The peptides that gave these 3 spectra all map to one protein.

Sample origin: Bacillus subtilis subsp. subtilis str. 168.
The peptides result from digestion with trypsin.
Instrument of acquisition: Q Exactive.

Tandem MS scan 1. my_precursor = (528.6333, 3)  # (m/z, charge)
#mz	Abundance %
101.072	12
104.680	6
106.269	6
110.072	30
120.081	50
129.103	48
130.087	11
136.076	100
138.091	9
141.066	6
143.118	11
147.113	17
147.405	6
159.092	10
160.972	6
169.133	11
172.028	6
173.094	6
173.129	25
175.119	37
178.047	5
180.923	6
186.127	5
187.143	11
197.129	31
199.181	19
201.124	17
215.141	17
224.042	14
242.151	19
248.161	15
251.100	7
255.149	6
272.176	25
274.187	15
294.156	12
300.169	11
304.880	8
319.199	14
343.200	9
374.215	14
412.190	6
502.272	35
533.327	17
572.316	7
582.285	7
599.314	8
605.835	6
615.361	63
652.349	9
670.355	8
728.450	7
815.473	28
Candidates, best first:
1. QLTAQGAVSILQAQR (confidence 99%)
Ions assigned: y5 = 615.361, y1 = 175.119, y4 = 502.272, y7 = 815.473, b2 = 242.151, y3 = 374.215, a1 = 101.072, b7-18 = 652.349, b3 = 343.200, b6 = 599.314, b7 = 670.355, b6-17 = 582.285, y6 = 728.450

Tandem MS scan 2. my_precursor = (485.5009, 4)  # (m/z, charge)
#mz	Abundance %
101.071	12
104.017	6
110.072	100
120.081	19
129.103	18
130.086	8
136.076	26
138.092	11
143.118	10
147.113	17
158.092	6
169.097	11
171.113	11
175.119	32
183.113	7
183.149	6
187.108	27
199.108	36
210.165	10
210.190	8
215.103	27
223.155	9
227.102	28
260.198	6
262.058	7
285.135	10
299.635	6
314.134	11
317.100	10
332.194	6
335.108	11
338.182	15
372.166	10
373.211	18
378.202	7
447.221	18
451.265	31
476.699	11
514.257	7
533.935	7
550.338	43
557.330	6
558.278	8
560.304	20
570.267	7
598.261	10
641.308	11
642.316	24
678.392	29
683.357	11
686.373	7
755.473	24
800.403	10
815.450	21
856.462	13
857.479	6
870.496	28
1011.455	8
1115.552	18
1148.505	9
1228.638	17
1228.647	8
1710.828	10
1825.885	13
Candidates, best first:
1. LPESFHINADHQVLYR (confidence 99%)
Ions assigned: immonium H = 110.072, y4 = 550.338, internal-PE-28 = 199.108, y1 = 175.119, y3 = 451.265, y5 = 678.392, internal-PE = 227.102, immonium Y = 136.076, y6 = 815.450, immonium F = 120.081, y9 = 1115.552, y2 = 338.182, y15 = 1825.885, immonium Q = 101.071, y11(2+) = 683.357, internal-PES = 314.134, y14-18 = 1710.828, internal-FH = 285.135, internal-SFH = 372.166, y13(2+) = 800.403, internal-PESFH = 598.261, y9(2+) = 558.278, y10 = 1228.647, y13(3+) = 533.935, y1-17 = 158.092, a2 = 183.149

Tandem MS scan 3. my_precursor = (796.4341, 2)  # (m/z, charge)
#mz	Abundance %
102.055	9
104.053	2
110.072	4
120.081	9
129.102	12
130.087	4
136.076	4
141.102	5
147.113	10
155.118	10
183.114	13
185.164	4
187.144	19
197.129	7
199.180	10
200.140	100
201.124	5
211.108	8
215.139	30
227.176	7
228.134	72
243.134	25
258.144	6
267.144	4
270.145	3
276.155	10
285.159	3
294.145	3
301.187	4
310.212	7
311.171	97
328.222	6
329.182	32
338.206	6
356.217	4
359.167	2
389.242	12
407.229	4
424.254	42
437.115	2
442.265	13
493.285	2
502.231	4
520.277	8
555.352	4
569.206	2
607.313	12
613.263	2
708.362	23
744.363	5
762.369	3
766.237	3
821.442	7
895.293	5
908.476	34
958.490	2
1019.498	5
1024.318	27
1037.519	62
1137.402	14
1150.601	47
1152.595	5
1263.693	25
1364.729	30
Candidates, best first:
1. NLTLIESITSMIEK (confidence 99%)
Ions assigned: a2 = 200.140, b3-18 = 311.171, b2 = 228.134, y9 = 1037.519, y10 = 1150.601, b4-18 = 424.254, y8 = 908.476, b3 = 329.182, y12 = 1364.729, internal-LT = 215.139, internal-IE = 243.134, y11 = 1263.693, y6 = 708.362, internal-LT-28 = 187.144, b4 = 442.265, internal-SI-18 = 183.114, y5 = 607.313, y1-18 = 129.102, y3 = 389.242, y1 = 147.113, internal-LI-28 = 199.180, y2 = 276.155, immonium E = 102.055, y4 = 520.277, b2-17 = 211.108, internal-LI = 227.176, internal-LTL-18 = 310.212, y7 = 821.442, internal-LT-18 = 197.129, y2-18 = 258.144, internal-LTL = 328.222, internal-LIE-18 = 338.206, y9-18 = 1019.498, internal-SI = 201.124, internal-LIE = 356.217, a3 = 301.187, y1-17 = 130.087, b5 = 555.352, immonium M = 104.053

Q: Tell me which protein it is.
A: DNA polymerase III subunit alpha (dnaE, O34623).

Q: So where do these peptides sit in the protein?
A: NLTLIESITSMIEK (541-554), QLTAQGAVSILQAQR (934-948), LPESFHINADHQVLYR (1085-1100).

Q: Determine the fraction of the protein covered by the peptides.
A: Coverage = 45/1115 residues = 4%.